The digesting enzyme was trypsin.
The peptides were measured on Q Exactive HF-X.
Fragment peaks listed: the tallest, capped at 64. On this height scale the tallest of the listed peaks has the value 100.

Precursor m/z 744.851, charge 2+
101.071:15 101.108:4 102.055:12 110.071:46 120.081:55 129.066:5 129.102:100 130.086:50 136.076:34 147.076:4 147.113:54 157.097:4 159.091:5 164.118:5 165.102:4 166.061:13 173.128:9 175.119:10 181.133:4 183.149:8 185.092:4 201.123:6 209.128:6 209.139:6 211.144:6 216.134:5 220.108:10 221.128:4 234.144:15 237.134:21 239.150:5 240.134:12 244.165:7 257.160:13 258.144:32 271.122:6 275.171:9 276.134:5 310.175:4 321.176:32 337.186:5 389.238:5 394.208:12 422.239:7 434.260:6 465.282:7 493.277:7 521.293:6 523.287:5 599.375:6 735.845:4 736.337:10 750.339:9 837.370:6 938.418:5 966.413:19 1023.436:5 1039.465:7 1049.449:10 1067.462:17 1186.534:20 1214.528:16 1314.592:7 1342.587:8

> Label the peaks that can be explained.
y1 147.113, y2 275.171, y3 422.239, y4 523.287, b5 750.339, b6 837.370, b7 966.413, b8 1067.462, b9 1214.528, b10 1342.587, y1-H2O 129.102, y1-NH3 130.086, y2-H2O 257.160, y2-NH3 258.144, b2-NH3 271.122, b8-H2O 1049.449, a7 938.418, a8 1039.465, a9 1186.534, a10 1314.592, parent-H2O(2+) 735.845, parent-NH3(2+) 736.337, Q immonium 101.071, K immonium 101.108, E immonium 102.055, F immonium 120.081, W immonium 159.091

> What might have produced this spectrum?
#1 MREWFSETFQK, probability 0.99